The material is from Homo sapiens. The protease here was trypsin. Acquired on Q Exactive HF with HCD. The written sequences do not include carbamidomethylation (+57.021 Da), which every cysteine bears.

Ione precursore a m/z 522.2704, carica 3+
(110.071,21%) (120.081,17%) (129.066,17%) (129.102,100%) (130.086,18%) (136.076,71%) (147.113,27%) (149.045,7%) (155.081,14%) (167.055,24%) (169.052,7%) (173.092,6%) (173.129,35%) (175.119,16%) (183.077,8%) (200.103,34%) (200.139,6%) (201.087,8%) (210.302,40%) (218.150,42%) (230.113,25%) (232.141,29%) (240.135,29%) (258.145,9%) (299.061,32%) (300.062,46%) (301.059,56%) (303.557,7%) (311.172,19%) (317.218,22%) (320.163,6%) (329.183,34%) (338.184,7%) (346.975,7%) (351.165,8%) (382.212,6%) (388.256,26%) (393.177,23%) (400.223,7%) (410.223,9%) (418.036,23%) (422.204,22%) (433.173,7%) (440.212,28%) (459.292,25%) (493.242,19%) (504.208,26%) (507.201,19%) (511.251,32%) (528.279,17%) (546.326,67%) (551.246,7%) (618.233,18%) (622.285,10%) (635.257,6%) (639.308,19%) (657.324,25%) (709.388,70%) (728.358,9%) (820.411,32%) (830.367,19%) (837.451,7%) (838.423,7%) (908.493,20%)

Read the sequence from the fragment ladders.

The precursor is at m/z 522.2704, its charge is 3+, and its neutral mass is 1563.789 Da.

y ions, from the C-terminus, starting at water plus a proton (19.018):
y1 147.113: +128.095 = K
y2 218.150: +71.037 = A
y3 317.218: +99.068 = V
y4 388.256: +71.038 = A
y5 459.292: +71.036 = A
y6 546.326: +87.034 = S
y7 709.388: +163.062 = Y
y8 837.451: +128.063 = Q
y9 908.493: +71.042 = A
Taking the last y ion from MH+ leaves 656.30 = an open gap

From the N-terminus, the b series, with one proton (1.007) as its origin:
b2 258.145: +257.138 = possibly E + K, or R + T (order not shown)
b3 329.183: +71.038 = A
b 657.324: +328.141 = an open gap
b 728.358: +71.034 = A

These steps get as far as (257.138 Da)A(328.141 Da)AQYSAAVAK, leaving the gaps open.

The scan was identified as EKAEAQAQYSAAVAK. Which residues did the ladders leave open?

257.138 Da is EK, whose residues add up to 257.138.
328.141 Da is EAQ, whose residues add up to 328.138.
Calculated mass 1563.789 Da; observed 1563.789 Da.

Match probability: 0.99
Annotation:
  129.10 y1-H2O
  130.09 y1-NH3
  136.08 immonium Y
  147.11 y1
  173.09 AE-CO internal
  183.08 AE-H2O internal
  200.10 AQ internal
  200.14 y2-H2O
  201.09 AE internal
  218.15 y2
  230.11 SAA internal
  240.14 b2-H2O
  258.15 b2
  311.17 b3-H2O
  317.22 y3
  320.16 b6-H2O++
  329.18 b3
  388.26 y4
  393.18 YSAA internal
  410.22 y8-H2O++
  440.21 b4-H2O
  459.29 y5
  511.25 b5-H2O
  546.33 y6
  639.31 b6-H2O
  657.32 b6
  709.39 y7
  728.36 b7
  837.45 y8
  908.49 y9